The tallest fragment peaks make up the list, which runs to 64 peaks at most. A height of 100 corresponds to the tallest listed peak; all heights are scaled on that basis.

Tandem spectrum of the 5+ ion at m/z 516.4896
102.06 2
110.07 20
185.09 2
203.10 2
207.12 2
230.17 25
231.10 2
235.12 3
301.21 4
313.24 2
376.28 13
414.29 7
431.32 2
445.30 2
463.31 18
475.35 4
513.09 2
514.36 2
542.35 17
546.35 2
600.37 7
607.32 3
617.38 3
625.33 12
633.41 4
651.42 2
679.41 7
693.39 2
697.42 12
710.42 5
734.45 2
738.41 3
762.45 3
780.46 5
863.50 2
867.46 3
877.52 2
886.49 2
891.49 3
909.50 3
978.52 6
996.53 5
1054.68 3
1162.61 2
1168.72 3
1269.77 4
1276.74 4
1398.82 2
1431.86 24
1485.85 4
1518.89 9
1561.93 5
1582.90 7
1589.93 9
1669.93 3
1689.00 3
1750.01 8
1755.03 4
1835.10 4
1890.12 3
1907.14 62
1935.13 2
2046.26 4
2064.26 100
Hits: {"[+229.1629]-ALQHTESPSETNK[+229.1629]PHSK[+229.1629]": "secure, 99%"}
Mods: a TMT 6/10/11-plex tag on the N-terminus, a TMT 6/10/11-plex tag on K13 and a TMT 6/10/11-plex tag on K17 | Theoretical neutral mass: 2577.4119 Da | Bond coverage: 16 of 16 | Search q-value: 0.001 | Source protein: E3 ubiquitin-protein ligase TRIP12 (TRIP12, Q14669) | Stretches of unproven order: none
Peak identities:
m/z 376.28: y(1)
m/z 463.31: y(2)
m/z 600.37: y(3)
m/z 697.42: y(4)
m/z 1054.68: y(5)
m/z 1168.72: y(6)
m/z 1269.77: y(7)
m/z 1398.82: y(8)
m/z 1485.85: y(9)
m/z 1582.90: y(10)
m/z 1669.93: y(11)
m/z 301.21: b(1)
m/z 414.29: b(2)
m/z 542.35: b(3)
m/z 679.41: b(4)
m/z 780.46: b(5)
m/z 909.50: b(6)
m/z 996.53: b(7)
m/z 445.30: y(2)-H2O
m/z 762.45: b(5)-H2O
m/z 891.49: b(6)-H2O
m/z 978.52: b(7)-H2O
m/z 1162.61: b(9)-H2O
m/z 514.36: a(3)
m/z 651.42: a(4)
m/z 513.09: parent-NH3(5+)
m/z 886.49: internal-PSETNK[+229.1629]
m/z 102.06: immonium E
m/z 110.07: immonium H
m/z 230.17: cleaved tag

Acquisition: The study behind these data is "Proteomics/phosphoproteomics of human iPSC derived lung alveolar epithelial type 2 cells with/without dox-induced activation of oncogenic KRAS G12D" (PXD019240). The sample under study is from Homo sapiens. The sample: strain: iPSC line with NKX2-1 GFP and SFTPC tdTomato reporters; material: iPSC-derived alveolar epithelial type 2 cells; genotype: doxycycline-inducible KRAS G12D in AAVS1; extract: whole proteome; tmt mix: doxycycline vs vehicle. enzyme=trypsin. Spectra from Q Exactive HF-X. Fragment peaks have been charge-reduced to 1+ wherever their charge could be determined.